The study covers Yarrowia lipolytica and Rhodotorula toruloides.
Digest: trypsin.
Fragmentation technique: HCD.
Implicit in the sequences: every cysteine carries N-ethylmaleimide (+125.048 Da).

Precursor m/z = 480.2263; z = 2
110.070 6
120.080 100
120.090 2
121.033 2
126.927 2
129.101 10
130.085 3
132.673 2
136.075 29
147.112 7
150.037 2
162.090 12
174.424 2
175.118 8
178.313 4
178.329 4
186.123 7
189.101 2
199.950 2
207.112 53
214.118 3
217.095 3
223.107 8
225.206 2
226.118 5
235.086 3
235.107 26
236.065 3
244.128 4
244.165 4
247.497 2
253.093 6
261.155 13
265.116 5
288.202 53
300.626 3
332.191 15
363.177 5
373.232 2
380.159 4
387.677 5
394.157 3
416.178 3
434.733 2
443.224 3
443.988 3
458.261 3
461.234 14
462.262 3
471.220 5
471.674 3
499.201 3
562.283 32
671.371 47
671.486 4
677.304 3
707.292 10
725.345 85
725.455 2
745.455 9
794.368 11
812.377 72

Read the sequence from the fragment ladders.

Converting the precursor at m/z 480.2263 (2+) to neutral mass gives 958.438 Da.

Beginning at water plus a proton (19.018), read the y ions from the C-terminus:
y1 147.112: +128.094 = K
y2 261.155: +114.043 = N
y3 332.191: +71.036 = A
y4 461.234: +129.043 = E
y5 562.283: +101.049 = T
y6 725.345: +163.062 = Y
y7 812.377: +87.032 = S
How far from the last y ion to MH+? 147.07 = F

Spectrum assigned to FSYTEANK (calc. 958.440 Da).

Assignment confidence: 99%
Explained peaks: F immonium (120.080) | y6 (725.345) | y7 (812.377) | a2 (207.112) | y5 (562.283) | Y immonium (136.075) | b2 (235.107) | y3 (332.191) | y4 (461.234) | y2 (261.155) | y7-H2O (794.368) | y1-H2O (129.101) | y1 (147.112) | y6^2 (363.177) | int(YT) (265.116) | prec-H2O^2 (471.220) | b3-H2O (380.159) | y2-NH3 (244.128) | int(TEAN) (416.178) | b2-H2O (217.095) | int(YTE) (394.157) | y1-NH3 (130.085) | y4-H2O (443.224)